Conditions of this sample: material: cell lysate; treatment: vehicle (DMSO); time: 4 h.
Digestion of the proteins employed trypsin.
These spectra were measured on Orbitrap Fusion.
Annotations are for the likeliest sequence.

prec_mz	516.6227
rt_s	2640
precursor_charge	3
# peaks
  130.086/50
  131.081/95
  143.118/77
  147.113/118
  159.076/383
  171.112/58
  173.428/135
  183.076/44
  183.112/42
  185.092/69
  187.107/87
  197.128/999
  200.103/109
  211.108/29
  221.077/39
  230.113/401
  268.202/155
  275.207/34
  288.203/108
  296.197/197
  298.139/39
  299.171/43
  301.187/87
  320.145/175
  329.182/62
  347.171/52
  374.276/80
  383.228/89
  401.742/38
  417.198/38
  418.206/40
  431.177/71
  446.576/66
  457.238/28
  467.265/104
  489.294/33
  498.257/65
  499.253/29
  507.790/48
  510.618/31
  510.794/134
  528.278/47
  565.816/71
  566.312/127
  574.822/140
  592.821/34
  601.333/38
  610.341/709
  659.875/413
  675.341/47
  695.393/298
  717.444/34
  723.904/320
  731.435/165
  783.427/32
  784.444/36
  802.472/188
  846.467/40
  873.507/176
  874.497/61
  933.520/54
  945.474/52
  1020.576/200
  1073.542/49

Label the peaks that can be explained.
y1-NH3	130.086
a2	131.081
int AV-CO	143.118
y1	147.113
b2	159.076
int AV	171.112
int AQ	200.103
b3	230.113
y2	275.207
int VAQ	299.171
a4	301.187
b4	329.182
int AQF	347.171
y3	374.276
y8++	401.742
int AQFA	418.206
y4	489.294
parent-H2O+++	510.618
y10++	510.794
b6	528.278
y11-H2O++	565.816
y11-NH3++	566.312
y11++	574.822
y12-H2O++	601.333
y12++	610.341
y13++	659.875
b7	675.341
y14++	695.393
y15++	723.904
y7	731.435
y8	802.472
y9	873.507
y10	1020.576

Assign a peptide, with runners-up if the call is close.
TGAVAQFAAGGKDVKK (0.99)